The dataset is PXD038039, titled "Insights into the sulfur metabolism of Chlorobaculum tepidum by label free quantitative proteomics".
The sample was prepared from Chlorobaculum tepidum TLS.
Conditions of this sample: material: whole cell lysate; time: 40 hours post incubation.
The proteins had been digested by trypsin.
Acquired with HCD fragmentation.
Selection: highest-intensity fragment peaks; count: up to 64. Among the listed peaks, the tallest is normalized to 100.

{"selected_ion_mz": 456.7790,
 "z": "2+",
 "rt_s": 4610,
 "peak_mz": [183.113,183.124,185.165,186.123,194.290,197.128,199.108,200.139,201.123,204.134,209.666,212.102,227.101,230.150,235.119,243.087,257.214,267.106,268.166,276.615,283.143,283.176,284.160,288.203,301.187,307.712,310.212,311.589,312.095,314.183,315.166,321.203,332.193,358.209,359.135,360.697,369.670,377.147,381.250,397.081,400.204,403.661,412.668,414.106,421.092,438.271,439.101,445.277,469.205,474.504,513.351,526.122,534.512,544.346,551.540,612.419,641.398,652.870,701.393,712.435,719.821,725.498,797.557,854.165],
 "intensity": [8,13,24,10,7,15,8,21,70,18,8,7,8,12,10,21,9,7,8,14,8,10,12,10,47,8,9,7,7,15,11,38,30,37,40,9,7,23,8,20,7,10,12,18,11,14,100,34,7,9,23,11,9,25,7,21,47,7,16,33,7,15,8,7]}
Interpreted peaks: 204.134 y(2) +GK, 332.193 y(3) +Q, 445.277 y(4) +L, 544.346 y(5) +V, 641.398 y(6) +P, 321.203 y(6)^2+, 712.435 y(7) +A, 201.123 b(2) +SI, 186.123 y(2)-18, 314.183 y(3)-18, 315.166 y(3)-17, 183.113 b(2)-18, 268.166 int(APV), 310.212 int(PVL), 381.250 int(IAPV), 438.271 int(PVLQ)
Possible peptides:
* SIAPVLQGK [near certain]
Molecular formula: C41H73N11O12
Theoretical neutral mass: 911.5440 Da
Precursor mass error: -0.6 ppm
Intensity explained: 34%
Cleavages seen: 6 of 8
Protein match: Precorrin-4 C11-methyltransferase/cobalamin biosynthesis protein (cbiGF, Q8KFE2)
Position in protein: 76-84
Organism: Chlorobaculum tepidum
Neutral mass: 911.543 Da